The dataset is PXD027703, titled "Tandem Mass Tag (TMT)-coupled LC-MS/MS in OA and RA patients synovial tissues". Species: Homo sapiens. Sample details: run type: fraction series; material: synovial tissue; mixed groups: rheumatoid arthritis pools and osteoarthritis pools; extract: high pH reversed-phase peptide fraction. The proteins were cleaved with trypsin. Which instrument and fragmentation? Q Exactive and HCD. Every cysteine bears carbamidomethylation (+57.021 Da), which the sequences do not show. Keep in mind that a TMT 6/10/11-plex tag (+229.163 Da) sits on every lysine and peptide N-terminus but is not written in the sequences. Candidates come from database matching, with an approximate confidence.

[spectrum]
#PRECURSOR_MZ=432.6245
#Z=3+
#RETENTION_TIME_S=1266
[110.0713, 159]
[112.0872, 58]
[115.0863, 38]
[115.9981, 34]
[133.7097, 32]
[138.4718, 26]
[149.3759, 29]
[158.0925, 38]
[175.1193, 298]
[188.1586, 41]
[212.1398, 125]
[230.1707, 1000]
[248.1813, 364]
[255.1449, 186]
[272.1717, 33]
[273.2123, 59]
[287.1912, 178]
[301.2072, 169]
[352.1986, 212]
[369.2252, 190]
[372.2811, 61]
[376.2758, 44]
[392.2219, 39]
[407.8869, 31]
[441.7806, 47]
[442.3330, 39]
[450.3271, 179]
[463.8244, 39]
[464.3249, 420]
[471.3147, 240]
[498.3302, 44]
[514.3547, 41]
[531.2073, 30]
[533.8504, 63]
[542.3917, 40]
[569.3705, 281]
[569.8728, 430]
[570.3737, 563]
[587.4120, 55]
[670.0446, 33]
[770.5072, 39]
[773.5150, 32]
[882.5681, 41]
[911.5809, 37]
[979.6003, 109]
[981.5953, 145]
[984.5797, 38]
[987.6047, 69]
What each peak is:
* 112.0872 = imm(R-NH3)
* 158.0925 = y1-NH3
* 175.1193 = y1
* 230.1707 = whole tag
* 255.1449 = y2-NH3
* 272.1717 = y2
* 273.2123 = a1
* 301.2072 = b1
* 352.1986 = y3-NH3
* 369.2252 = y3
* 464.3249 = b5 2+
* 471.3147 = b3
* 498.3302 = y7 2+
* 514.3547 = GVK internal
* 570.3737 = b4
* 882.5681 = y6
Ranking:
1) AIGVKPPR, 99%
Modifications: only the fixed ones | Chemical formula: C54[13C]8H108N14[15N]2O13 | Calculated monoisotopic mass: 1294.8491 Da | Mass error: +2.0 ppm | Explained intensity: 55% | Backbone bonds with an ion: 7 of 7 | Organism: Homo sapiens | Observed mass: 1294.852 Da | Stretches of unproven order: none